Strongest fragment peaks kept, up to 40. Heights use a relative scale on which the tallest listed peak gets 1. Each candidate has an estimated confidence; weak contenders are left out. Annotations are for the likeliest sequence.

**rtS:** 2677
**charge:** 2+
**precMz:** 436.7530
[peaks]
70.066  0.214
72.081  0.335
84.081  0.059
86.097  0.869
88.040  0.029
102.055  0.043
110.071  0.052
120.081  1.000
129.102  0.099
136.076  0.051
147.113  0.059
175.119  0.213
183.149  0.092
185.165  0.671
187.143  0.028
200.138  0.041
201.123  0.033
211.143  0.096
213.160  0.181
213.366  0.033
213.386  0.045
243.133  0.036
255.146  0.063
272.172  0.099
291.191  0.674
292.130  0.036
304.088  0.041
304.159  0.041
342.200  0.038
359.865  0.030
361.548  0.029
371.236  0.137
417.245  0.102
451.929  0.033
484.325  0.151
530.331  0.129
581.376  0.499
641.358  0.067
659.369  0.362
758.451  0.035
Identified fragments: 175.119 y_1, 272.172 y_2, 371.236 y_3, 484.325 y_4, 581.376 y_5, 291.191 y_5²⁺, 292.130 b_3, 255.146 y_2-NH3, 183.149 int PL-CO, 211.143 int PL, 70.066 imm. P, 72.081 imm. V, 86.097 imm. L/I, 120.081 imm. F
Rank 1: SGFPLVPR, probability 99%
Modifications: none; Formula: C41H65N11O10; Precursor error: -0.2 ppm; Bonds covered: 5 of 7; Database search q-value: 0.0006
Probably mixed in: LVEILER (2+, m/z 436.27): 213.160 b_2, 304.159 y_2, 342.200 b_3, 417.245 y_3, 530.331 y_4, 659.369 y_5

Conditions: The sample analysed here came from Maribacter sp. MAR_2009_72. The sample: strain: MAR_2009_72 (DSM 29384); material: cells; medium: HaHa_100V with 0.3 g/L casamino acids; treatment: galactose; dose: 2 g/L; time: harvest at OD600 0.25. The proteins underwent trypsin digestion. Acquired on Q Exactive HF with HCD.